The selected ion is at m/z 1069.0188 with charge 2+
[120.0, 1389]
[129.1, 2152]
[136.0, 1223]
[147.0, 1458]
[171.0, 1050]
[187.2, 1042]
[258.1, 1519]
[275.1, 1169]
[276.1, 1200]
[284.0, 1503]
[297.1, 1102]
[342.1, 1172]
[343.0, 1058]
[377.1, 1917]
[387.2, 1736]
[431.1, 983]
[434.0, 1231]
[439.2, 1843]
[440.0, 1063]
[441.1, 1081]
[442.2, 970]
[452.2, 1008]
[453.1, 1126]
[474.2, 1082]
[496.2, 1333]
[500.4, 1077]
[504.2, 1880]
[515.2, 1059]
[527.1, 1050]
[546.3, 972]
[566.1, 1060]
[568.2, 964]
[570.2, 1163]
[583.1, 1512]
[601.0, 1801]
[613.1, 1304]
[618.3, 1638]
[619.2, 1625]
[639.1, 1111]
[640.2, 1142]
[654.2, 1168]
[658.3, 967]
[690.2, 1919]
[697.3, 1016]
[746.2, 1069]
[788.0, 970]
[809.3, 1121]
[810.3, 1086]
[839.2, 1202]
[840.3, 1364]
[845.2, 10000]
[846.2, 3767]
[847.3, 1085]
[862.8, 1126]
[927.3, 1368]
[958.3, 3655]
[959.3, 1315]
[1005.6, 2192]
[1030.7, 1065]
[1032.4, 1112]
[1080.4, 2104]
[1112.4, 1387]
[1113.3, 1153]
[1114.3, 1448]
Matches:
* AVLFATGNALVC[Carbamidomethyl]ETPEDAMK, 0.90
Formula: C92H149N23O31S2; Calculated monoisotopic mass: 2136.0231 Da; Bonds covered: 8 of 19; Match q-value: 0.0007; From protein: Structural maintenance of chromosomes protein (SMC1, Q9VCD8); Residues: 633-652; Species: Drosophila melanogaster; Order not shown by the fragments: A1-V2, A5-A9, C12-T14, P15-M19
Annotation:
  147.0 y1
  690.2 y6
  1080.4 y9
  927.3 y17^2+
  171.0 b2
  284.0 b3
  431.1 b4
  845.2 b9
  958.3 b10
  474.2 a5
  746.2 a8
  120.0 immonium F
  846.2 b9 iso1
  959.3 b10 iso1

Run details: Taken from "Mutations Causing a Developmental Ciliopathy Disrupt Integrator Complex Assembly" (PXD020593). Species in the dataset: Drosophila melanogaster and Homo sapiens. Conditions of this sample: strain: S2. Proteins were cut into peptides with trypsin. The measurements were made on Orbitrap Fusion. The fragment scans are low resolution (about ±0.5 m/z).